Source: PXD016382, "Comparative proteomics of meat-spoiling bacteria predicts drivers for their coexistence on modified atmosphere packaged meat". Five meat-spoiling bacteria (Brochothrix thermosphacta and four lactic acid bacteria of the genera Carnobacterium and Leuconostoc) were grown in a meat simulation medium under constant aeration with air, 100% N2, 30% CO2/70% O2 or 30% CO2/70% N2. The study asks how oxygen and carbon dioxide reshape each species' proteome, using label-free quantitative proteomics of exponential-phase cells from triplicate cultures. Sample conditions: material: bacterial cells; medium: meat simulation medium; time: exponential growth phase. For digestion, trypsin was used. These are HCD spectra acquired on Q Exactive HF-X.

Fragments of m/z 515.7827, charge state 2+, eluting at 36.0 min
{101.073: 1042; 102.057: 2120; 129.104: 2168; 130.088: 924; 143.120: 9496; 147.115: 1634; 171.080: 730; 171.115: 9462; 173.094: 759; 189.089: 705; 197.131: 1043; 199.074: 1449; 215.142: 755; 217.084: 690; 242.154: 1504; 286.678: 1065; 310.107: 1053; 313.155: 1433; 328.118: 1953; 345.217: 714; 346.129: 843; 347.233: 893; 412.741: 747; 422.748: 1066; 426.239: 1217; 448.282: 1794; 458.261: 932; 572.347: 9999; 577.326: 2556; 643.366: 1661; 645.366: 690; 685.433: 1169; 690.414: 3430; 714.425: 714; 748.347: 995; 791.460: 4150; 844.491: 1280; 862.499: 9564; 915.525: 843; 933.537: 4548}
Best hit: ESELPSGAIK
Confidence in the match: 90%
Modifications: none
Calculated mass: 1029.5342 Da
Error: +16.1 ppm
Matched intensity: 32%
Measured neutral mass: 1029.551 Da
Explained peaks:
{101.073: 1042 "n/a"; 102.057: 2120 "a1"; 129.104: 2168 "y1-H2O"; 130.088: 924 "y1-NH3"; 143.120: 9496 "n/a"; 147.115: 1634 "y1"; 171.080: 730 "n/a"; 171.115: 9462 "n/a"; 173.094: 759 "n/a"; 189.089: 705 "a2"; 197.131: 1043 "n/a"; 199.074: 1449 "b2-H2O"; 215.142: 755 "n/a"; 217.084: 690 "b2"; 242.154: 1504 "internal-GAI"; 286.678: 1065 "y6²⁺"; 310.107: 1053 "n/a"; 313.155: 1433 "internal-PSGA"; 328.118: 1953 "b3-H2O"; 345.217: 714 "n/a"; 346.129: 843 "b3"; 347.233: 893 "n/a"; 412.741: 747 "n/a"; 422.748: 1066 "n/a"; 426.239: 1217 "internal-PSGAI"; 448.282: 1794 "n/a"; 458.261: 932 "n/a"; 572.347: 9999 "y6"; 577.326: 2556 "n/a"; 643.366: 1661 "n/a"; 645.366: 690 "n/a"; 685.433: 1169 "y7"; 690.414: 3430 "n/a"; 714.425: 714 "n/a"; 748.347: 995 "n/a"; 791.460: 4150 "n/a"; 844.491: 1280 "n/a"; 862.499: 9564 "n/a"; 915.525: 843 "n/a"; 933.537: 4548 "n/a"}